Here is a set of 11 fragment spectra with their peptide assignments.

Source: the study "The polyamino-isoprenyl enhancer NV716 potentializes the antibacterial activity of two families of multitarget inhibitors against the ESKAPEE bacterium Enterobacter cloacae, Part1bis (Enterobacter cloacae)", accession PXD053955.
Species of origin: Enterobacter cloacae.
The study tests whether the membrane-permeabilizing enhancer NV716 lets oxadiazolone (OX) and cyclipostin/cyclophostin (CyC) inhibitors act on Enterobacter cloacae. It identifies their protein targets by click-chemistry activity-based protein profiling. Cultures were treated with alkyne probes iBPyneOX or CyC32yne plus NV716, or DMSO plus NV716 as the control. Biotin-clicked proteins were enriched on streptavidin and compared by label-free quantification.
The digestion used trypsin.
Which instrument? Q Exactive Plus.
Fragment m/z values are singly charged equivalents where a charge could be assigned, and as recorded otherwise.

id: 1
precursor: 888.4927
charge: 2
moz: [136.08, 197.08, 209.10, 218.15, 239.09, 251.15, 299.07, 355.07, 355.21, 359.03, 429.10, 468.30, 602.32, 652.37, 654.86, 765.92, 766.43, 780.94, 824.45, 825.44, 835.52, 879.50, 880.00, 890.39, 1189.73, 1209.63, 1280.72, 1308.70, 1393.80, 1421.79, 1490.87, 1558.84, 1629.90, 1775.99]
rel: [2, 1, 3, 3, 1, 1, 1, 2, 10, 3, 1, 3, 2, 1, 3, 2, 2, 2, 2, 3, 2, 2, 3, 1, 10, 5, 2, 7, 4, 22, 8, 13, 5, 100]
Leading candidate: LGDSVDGQRPLAVIHAK (very likely, 90%)
Explained intensity: 87% | Taxon: Enterobacter cloacae
Fragment ions:
  1775.99 precursor
  1421.79 b14
  1558.84 b15
  1189.73 y11
  355.21 y3
  1490.87 y14
  1308.70 b13
  1629.90 b16
  1209.63 b12
  1393.80 a14
  209.10 internal HA
  654.86 b13++
  468.30 y4
  880.00 precursor-NH3++
  218.15 y2
  879.50 precursor-H2O++
  1280.72 a13
  251.15 internal IH

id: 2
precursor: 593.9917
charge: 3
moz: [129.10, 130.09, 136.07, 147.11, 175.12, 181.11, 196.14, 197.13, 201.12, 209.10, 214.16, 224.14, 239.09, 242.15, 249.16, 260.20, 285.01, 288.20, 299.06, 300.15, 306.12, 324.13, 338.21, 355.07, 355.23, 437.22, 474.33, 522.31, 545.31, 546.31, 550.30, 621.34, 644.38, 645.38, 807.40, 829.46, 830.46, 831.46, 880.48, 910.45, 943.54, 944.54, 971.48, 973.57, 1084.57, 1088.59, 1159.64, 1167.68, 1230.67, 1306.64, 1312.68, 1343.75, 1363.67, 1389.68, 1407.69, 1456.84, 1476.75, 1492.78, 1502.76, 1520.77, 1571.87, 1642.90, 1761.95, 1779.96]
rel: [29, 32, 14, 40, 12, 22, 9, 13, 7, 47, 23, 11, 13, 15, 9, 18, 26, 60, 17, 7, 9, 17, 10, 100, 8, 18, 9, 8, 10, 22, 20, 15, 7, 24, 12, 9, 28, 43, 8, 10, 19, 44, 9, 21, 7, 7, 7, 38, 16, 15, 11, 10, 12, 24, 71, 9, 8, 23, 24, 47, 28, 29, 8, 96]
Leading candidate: HADLLAADLDRDTLIK (near certain, 99%)
Explained intensity: 52%
Fragment ions:
  1779.96 precursor
  1407.69 b13
  209.10 b2
  1520.77 b14
  147.11 y1
  130.09 y1-NH3
  1642.90 y15
  129.10 y1-H2O
  1571.87 y14
  1389.68 b13-H2O
  1502.76 b14-H2O
  1492.78 a14
  181.11 a2
  973.57 y8
  550.30 b5
  260.20 y2
  437.22 b4
  324.13 b3
  1230.67 y11
  1306.64 b12
  621.34 b6
  807.40 b8
  1343.75 y12
  306.12 b3-H2O
  1456.84 y13
  474.33 y4
  522.31 a5
  1159.64 y10
  1088.59 y9
  300.15 internal ADL

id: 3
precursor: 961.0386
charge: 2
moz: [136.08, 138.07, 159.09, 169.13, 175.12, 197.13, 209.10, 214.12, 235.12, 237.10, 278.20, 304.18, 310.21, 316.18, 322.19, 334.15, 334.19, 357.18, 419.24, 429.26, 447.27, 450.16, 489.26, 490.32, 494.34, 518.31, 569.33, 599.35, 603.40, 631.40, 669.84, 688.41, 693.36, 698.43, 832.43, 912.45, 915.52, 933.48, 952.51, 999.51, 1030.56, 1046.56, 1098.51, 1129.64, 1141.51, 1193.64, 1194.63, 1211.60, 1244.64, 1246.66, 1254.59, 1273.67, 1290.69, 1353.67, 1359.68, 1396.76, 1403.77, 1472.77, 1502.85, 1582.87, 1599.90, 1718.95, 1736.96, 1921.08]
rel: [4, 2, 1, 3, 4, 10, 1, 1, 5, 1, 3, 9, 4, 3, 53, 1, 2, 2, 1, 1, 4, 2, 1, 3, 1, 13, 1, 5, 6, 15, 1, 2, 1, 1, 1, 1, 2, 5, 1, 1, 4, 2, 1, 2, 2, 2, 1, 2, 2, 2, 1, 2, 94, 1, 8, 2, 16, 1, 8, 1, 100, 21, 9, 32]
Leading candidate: LAHPVIPFITETIWQR (near certain, 99%)
Explained intensity: 87% | Taxon: Enterobacter cloacae
Fragment ions:
  1599.90 y13
  1290.69 y10
  322.19 b3
  1921.08 precursor
  1718.95 y14-H2O
  1403.77 y11
  631.40 b6
  518.31 b5
  197.13 internal PV
  304.18 b3-H2O
  1736.96 y14
  1502.85 y12
  603.40 a6
  933.48 y7
  235.12 internal HP
  175.12 y1
  310.21 internal PVI
  447.27 internal HPVI
  169.13 internal PV-CO
  490.32 a5
  334.19 internal HPV
  1046.56 y8
  1193.64 y9
  1273.67 y10-NH3
  159.09 W immonium
  1194.63 y9 isotope
  209.10 internal AH
  429.26 b8-H2O++
  1582.87 y13-NH3
  489.26 y3
  832.43 y6

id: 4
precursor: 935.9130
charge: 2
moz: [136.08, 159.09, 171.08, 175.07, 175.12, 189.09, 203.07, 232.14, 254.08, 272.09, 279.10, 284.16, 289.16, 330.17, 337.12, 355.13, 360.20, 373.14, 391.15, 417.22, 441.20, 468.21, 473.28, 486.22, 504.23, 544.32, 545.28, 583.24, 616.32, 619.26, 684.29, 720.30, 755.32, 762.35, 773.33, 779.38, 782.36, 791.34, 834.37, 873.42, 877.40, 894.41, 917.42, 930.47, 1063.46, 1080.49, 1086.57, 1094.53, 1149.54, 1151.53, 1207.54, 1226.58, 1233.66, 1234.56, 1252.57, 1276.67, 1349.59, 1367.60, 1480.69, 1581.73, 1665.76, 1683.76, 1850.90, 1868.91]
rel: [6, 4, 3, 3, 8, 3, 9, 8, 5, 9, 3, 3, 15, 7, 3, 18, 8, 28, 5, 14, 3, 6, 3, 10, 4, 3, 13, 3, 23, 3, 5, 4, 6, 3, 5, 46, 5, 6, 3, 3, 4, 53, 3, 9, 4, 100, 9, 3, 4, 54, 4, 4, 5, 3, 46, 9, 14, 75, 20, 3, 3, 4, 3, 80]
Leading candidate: DSSTLDTAWDYAQQGGR (near certain, 99%)
Explained intensity: 74% | Taxon: Enterobacter cloacae
Fragment ions:
  1080.49 y9
  1367.60 y12
  1151.53 y10
  894.41 y8
  779.38 y7
  1252.57 y11
  373.14 b4-H2O
  616.32 y6
  1480.69 y13
  289.16 y3
  1349.59 y12-H2O
  417.22 y4
  545.28 y5
  486.22 b5-H2O
  272.09 b3-H2O
  203.07 b2
  175.12 y1
  232.14 y2
  330.17 internal TLD
  136.08 Y immonium
  791.34 b8
  773.33 b8-H2O
  391.15 b4
  782.36 y14-H2O++
  159.09 W immonium
  1063.46 y9-NH3
  720.30 b7
  504.23 b5
  175.07 a2
  171.08 internal ST-H2O
  762.35 y7-NH3
  1234.56 y11-H2O
  1581.73 y14
  189.09 internal ST
  279.10 internal DY
  619.26 b6

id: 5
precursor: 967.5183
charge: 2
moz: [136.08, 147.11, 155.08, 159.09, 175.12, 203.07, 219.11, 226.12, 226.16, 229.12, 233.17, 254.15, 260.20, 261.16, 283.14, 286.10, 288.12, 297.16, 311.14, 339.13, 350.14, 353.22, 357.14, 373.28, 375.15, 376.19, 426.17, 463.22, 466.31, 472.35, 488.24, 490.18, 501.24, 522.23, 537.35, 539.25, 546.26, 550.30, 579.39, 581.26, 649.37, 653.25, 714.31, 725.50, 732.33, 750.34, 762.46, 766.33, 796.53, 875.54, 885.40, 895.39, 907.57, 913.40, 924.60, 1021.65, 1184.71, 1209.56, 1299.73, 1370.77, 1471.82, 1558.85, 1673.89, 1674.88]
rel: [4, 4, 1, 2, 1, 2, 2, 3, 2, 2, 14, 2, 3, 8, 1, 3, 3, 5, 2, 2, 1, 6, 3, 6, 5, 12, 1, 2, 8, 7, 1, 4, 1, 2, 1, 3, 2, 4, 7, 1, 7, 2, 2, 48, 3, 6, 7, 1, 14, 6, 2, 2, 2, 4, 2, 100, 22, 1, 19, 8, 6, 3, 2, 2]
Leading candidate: FLDSTADYPQAPGVVLIK (near certain, 99%)
Explained intensity: 86% | Taxon: Enterobacter cloacae
Fragment ions:
  1021.65 y10
  725.50 y7
  1184.71 y11
  1299.73 y12
  233.17 a2
  796.53 y8
  376.19 b3
  1370.77 y13
  261.16 b2
  466.31 internal PGVVL
  472.35 y4
  579.39 internal PGVVLI
  1471.82 y14
  750.34 b7
  373.28 y3
  353.22 internal PGVV
  297.16 internal PQA
  375.15 internal DSTA
  147.11 y1
  136.08 Y immonium
  913.40 b8
  550.30 internal PQAPGV
  260.20 y2
  732.33 b7-H2O
  226.12 internal PQ
  1558.85 y15
  288.12 internal TAD
  895.39 b8-H2O
  254.15 internal PGV
  924.60 y9
  1674.88 y16 isotope
  463.22 b4
  546.26 b5-H2O
  203.07 internal DS
  885.40 a8
  1673.89 y16
  229.12 internal LD
  907.57 y9-NH3
  350.14 internal ADY
  155.08 internal PG
  1209.56 b11

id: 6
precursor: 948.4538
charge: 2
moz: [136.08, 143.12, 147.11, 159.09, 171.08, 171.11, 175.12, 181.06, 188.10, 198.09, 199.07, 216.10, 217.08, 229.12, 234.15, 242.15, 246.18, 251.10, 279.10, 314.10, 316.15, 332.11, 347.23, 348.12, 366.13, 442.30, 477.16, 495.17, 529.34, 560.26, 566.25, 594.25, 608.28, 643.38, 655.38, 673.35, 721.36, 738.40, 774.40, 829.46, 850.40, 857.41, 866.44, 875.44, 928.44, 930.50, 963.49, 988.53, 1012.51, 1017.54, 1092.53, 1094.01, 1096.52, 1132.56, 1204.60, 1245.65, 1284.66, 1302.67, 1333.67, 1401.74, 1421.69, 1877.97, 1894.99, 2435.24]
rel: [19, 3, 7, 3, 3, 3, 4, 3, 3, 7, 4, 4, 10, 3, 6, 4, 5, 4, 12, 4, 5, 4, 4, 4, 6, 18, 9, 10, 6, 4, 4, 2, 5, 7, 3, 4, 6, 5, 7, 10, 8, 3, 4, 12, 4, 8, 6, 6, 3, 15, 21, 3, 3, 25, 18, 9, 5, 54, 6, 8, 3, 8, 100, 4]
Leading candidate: YDSEVGLDSTWNSPVVK (near certain, 99%)
Explained intensity: 50%
Fragment ions:
  1302.67 y12
  1132.56 y10
  136.08 Y immonium
  442.30 y4
  1017.54 y9
  279.10 b2
  217.08 internal SE
  829.46 y7
  495.17 b4
  477.16 b4-H2O
  1245.65 y11
  930.50 y8
  1401.74 y13
  643.38 y6
  147.11 y1
  529.34 y5
  366.13 b3
  316.15 internal SEV
  1284.66 y12-H2O
  246.18 y2
  348.12 b3-H2O
  251.10 a2
  199.07 internal SE-H2O
  566.25 a5
  332.11 internal DSE
  314.10 internal DSE-H2O
  143.12 internal GL-CO
  159.09 W immonium
  171.11 internal GL
  229.12 internal EV
  594.25 b5

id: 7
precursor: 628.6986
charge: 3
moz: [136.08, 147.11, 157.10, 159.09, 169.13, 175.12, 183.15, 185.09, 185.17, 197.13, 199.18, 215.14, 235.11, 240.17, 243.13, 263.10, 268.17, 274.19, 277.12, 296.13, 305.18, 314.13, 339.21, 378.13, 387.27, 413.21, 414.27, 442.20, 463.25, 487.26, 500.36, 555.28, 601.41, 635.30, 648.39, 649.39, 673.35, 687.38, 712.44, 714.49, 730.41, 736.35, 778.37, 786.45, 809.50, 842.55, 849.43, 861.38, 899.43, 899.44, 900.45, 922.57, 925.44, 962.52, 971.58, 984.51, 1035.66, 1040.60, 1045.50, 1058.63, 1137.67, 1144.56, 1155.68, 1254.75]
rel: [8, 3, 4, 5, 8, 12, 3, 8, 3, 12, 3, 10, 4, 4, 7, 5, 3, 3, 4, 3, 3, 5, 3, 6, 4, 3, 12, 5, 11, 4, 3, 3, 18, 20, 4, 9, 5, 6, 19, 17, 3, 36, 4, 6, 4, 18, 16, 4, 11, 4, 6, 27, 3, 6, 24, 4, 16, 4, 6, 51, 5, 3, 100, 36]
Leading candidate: KLANLTAPLLITGDTGTGK (near certain, 99%)
Explained intensity: 24%
Fragment ions:
  736.35 y8
  922.57 b9
  635.30 y7
  712.44 b7
  1035.66 b10
  849.43 y9
  463.25 y5
  962.52 y10
  809.50 b8
  147.11 y1
  305.18 y3

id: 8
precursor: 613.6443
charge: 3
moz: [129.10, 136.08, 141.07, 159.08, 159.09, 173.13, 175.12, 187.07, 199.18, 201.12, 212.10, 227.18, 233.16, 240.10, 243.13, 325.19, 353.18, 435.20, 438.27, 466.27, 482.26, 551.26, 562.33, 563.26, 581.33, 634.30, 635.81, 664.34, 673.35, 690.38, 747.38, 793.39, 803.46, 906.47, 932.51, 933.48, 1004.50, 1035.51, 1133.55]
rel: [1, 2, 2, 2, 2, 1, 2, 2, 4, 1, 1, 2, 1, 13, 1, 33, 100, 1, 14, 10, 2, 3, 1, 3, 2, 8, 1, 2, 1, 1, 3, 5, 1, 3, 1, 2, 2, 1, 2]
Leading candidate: GEGLVLHEAWLAQMER (very likely, 90%)
Explained intensity: 13%
Fragment ions:
  634.30 y5
  906.47 b9
  747.38 y6
  563.26 y4
  1133.55 y9
  175.12 y1
  1004.50 y8
  159.08 a2
  159.09 W immonium
  187.07 b2
  435.20 y3
  635.81 y10++

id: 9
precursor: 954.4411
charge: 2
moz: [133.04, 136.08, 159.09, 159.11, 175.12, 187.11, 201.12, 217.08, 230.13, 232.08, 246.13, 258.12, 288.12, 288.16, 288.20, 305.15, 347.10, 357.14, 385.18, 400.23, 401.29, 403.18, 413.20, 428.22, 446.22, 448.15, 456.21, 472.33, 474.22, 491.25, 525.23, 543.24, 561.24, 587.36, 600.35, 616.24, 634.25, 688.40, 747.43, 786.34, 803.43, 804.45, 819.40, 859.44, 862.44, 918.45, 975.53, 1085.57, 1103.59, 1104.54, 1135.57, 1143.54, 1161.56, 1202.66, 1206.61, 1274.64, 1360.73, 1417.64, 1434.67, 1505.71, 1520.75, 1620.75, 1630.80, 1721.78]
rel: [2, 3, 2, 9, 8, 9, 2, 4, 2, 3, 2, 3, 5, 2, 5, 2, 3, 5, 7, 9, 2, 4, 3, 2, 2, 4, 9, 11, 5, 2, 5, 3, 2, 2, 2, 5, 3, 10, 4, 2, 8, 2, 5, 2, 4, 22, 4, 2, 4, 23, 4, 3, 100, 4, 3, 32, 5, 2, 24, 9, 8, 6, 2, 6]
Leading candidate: SVTDAC[Carbamidomethyl]IGWDDTDAILR (near certain, 99%)
Explained intensity: 77%
Fragment ions:
  1161.56 y10
  1274.64 y11
  1434.67 y12
  1104.54 y9
  918.45 y8
  472.33 y4
  688.40 y6
  1505.71 y13
  159.11 a2
  187.11 b2
  456.21 b5-H2O
  803.43 y7
  175.12 y1
  385.18 b4-H2O
  1721.78 y15
  616.24 b6-H2O
  474.22 b5
  288.12 internal TDA
  288.20 y2
  448.15 internal TDAC[Carbamidomethyl]
  403.18 b4
  217.08 internal TD
  1143.54 y10-H2O
  347.10 internal DAC[Carbamidomethyl]
  634.25 b6
  232.08 internal AC[Carbamidomethyl]
  401.29 y3
  159.09 W immonium
  288.16 b3
  1417.64 y12-NH3
  133.04 C(cam) immonium
  587.36 y5
  446.22 a5
  201.12 internal VT

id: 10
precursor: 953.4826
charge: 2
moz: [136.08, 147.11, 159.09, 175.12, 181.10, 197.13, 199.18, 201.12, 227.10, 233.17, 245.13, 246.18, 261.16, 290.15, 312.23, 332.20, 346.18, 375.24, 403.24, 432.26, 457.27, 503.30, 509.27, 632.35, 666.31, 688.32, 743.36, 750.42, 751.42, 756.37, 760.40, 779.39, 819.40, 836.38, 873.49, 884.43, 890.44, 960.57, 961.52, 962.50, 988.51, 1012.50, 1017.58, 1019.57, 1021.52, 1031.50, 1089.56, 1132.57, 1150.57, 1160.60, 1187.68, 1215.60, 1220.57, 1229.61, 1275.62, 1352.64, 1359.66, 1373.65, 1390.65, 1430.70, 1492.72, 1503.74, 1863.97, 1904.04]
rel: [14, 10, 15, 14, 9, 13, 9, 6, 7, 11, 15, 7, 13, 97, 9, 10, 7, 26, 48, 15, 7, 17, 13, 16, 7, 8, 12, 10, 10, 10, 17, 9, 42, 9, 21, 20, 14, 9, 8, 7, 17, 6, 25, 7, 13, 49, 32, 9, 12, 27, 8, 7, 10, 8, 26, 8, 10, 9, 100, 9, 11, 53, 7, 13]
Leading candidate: AAFLIDDATDIQEAWVK (near certain, 99%)
Explained intensity: 51%
Fragment ions:
  1390.65 y12
  290.15 b3
  1503.74 y13
  403.24 b4
  1089.56 y9
  1160.60 y10
  1275.62 y11
  375.24 a4
  873.49 y7
  988.51 y8
  503.30 y4
  760.40 y6
  159.09 W immonium
  432.26 y3
  261.16 internal FL
  233.17 internal FL-CO
  147.11 y1
  332.20 internal AFL
  246.18 y2

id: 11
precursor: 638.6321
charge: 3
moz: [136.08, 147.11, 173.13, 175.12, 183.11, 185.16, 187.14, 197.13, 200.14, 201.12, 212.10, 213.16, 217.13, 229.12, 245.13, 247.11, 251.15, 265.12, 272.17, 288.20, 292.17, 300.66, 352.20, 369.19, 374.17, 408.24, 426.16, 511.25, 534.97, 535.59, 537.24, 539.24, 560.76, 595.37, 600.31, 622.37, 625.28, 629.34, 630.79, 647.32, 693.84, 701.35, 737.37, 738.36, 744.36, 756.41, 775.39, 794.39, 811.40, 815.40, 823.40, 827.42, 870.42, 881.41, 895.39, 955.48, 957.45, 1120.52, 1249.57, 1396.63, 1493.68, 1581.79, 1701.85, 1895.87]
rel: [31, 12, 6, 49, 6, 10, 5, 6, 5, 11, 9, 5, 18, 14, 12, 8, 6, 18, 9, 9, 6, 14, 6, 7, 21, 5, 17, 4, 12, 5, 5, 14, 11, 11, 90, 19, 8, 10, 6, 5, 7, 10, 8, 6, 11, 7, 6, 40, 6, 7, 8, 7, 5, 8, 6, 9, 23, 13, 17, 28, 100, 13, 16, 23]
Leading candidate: EYKPFEYYGHPQAER (near certain, 99%)
Explained intensity: 60%
Fragment ions:
  1493.68 y12
  600.31 y5
  175.12 y1
  794.39 b6
  136.08 Y immonium
  1396.63 y11
  957.45 b7
  374.17 internal PFE
  265.12 a2
  217.13 internal PF-CO
  1249.57 y10
  300.66 y5++
  1120.52 b8
  245.13 internal PF
  560.76 b8++
  625.28 y10++
  737.37 y6
  369.19 y6++
  811.40 y13++
  292.17 internal YK
  738.36 y12-H2O++
  647.32 b5-H2O
  870.42 b14++
  537.24 internal PFEY